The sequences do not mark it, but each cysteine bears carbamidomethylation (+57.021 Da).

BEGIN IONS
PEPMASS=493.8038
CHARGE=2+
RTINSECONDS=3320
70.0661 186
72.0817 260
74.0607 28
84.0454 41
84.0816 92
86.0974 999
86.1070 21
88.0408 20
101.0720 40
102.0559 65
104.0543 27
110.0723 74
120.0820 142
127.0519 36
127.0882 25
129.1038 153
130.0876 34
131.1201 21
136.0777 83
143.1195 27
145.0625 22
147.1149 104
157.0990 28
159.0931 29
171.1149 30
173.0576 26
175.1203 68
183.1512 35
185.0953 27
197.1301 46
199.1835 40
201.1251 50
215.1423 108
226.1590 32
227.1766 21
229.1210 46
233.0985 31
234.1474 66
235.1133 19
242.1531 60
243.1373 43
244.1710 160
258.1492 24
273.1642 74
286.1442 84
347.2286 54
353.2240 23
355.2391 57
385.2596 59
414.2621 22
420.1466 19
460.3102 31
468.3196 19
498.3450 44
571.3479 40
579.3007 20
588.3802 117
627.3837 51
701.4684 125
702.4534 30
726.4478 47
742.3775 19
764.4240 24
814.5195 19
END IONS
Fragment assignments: y1 147.1149; y2 234.1474; y3 347.2286; y5 588.3802; y6 701.4684; b2 173.0576; b3 286.1442; y1-H2O 129.1038; y1-NH3 130.0876; y5-NH3 571.3479; a2 145.0625; a3 258.1492; internal IIQ 355.2391; imm. Q-NH3 84.0454; imm. K-NH3 84.0816; imm. L/I 86.0974; imm. D 88.0408; imm. Q 101.0720
Assignment: GDIIQIISK, 0.99
Modified residues: none
Formula: C44H79N11O14
Mass error: +12.4 ppm
Protein: Peripheral plasma membrane protein CASK (CASK, O14936)
Taxon: Homo sapiens
Neutral mass: 985.593 Da
Peptide ends: one end was not made by the enzyme
Residues whose order the peaks leave open: G1-D2, Q5-I6

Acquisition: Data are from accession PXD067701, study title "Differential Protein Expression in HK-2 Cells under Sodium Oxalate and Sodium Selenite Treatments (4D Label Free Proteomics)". The sample under study is from Homo sapiens. Conditions of this sample: strain: HK-2; material: cells. Protease for the digest: trypsin. The measurements used Q Exactive as the mass spectrometer and HCD for fragmentation.